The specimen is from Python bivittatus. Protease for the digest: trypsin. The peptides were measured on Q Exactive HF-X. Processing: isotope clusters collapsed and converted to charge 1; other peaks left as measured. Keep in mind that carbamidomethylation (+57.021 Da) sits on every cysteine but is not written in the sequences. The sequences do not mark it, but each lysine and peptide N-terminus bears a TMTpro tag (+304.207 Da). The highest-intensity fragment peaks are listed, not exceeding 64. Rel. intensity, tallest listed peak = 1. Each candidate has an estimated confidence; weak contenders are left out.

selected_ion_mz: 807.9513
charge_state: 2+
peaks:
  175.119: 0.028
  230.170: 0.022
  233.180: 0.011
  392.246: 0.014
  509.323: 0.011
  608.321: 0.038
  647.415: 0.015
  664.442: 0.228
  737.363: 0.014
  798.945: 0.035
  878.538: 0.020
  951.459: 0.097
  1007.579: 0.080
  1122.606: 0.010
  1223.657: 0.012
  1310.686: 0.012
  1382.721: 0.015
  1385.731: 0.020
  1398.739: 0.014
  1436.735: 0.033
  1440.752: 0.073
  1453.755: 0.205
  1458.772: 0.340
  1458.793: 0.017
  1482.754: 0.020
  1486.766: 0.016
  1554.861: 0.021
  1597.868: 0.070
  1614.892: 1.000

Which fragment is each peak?
175.119 -> y1 | 664.442 -> y3 | 878.538 -> y5 | 1007.579 -> y6 | 1122.606 -> y7 | 1223.657 -> y8 | 392.246 -> b1 | 608.321 -> b3 | 737.363 -> b4 | 951.459 -> b6 | 647.415 -> y3-NH3 | 798.945 -> precursor-H2O++ | 1614.892 -> precursor

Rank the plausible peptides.
- STDEVDGKR [0.99]

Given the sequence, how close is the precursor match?
That is an error of +0.7 ppm, since the calculated m/z is 807.9508.

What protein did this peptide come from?
Spectrin beta chain (LOC103066834, A0A9F2N7W4), residues 1452 to 1460.

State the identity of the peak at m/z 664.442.
The m/z 664.442 peak is y3, meaning the last 3 residues (GKR), charge 1+.